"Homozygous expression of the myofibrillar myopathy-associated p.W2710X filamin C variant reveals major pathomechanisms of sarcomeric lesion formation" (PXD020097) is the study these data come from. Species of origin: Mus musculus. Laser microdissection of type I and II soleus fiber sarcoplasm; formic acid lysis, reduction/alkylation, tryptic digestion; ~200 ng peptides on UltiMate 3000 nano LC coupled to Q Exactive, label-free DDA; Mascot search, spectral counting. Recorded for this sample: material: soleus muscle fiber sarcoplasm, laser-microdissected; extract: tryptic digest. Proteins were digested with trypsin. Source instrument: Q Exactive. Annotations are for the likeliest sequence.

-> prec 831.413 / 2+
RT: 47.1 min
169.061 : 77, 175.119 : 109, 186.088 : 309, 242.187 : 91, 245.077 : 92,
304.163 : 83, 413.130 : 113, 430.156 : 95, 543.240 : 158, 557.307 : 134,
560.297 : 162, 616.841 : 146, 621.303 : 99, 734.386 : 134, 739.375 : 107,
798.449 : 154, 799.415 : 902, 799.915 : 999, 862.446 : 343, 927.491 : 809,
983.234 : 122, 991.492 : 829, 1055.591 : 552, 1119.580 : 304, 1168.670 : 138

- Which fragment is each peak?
  175.119,y(1) +R
304.163,y(2) +E
621.303,y(5) +AM[Oxidation]V
734.386,y(6) +L
862.446,y(7) +Q
991.492,y(8) +E
1119.580,y(9) +K
560.297,y(9) 2+
616.841,y(10) 2+ +L
186.088,b(2) +GQ
430.156,b(4) +ED
543.240,b(5) +L
557.307,y(5)-CH4SO
798.449,y(7)-CH4SO
927.491,y(8)-CH4SO
1055.591,y(9)-CH4SO
1168.670,y(10)-CH4SO
169.061,b(2)-NH3
413.130,b(4)-NH3
799.415,precursor-CH4SO 2+
242.187,internal-LK
245.077,internal-ED
799.915,precursor-CH4SO 2+ 13C

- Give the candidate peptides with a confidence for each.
  GQEDLKEQLAM[Oxidation]VER (0.99)

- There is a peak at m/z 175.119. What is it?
  Ion: y(1). m/z: 175.119. Corresponds to the last residue (R), charge 1+.

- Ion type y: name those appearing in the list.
  y1, y2, y5, y6, y7, y8, y9 and y10.

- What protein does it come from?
  Myosin-2 (Myh2, G3UW82), residues 1670 to 1683; the same sequence is also encoded elsewhere (other genes: 1).

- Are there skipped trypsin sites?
  The count is 1, after K6.